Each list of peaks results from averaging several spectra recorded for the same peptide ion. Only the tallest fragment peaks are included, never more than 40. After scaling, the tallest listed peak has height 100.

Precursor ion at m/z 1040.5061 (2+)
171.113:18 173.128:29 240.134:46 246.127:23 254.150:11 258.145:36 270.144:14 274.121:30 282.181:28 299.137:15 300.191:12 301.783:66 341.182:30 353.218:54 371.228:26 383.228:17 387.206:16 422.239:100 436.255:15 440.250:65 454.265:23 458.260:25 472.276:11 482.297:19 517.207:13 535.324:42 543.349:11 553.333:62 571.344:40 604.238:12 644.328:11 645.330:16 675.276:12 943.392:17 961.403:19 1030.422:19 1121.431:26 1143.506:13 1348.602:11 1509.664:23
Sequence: VASISLPTSC(cam)ASAGTQC(cam)LISG [very likely]
Calculated monoisotopic mass: 2078.9976 Da | Explained intensity: 42% | Cleavages seen: 5 of 20 | Order not fixed by the main ion series: V1-A2, P7-G21
Annotation:
* 440.250 = b5-H2O
* 553.333 = b6-H2O
* 353.218 = b4-H2O
* 240.134 = b3-H2O
* 571.344 = b6
* 258.145 = b3
* 371.228 = b4
* 458.260 = b5
* 1509.664 = y15
* 171.113 = b2
* 387.206 = internal C(cam)LI
* 517.207 = internal PTSC(cam)A
* 604.238 = internal PTSC(cam)AS
* 543.349 = a6

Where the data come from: Taxonomy: Escherichia coli. Spectra were acquired by HCD fragmentation.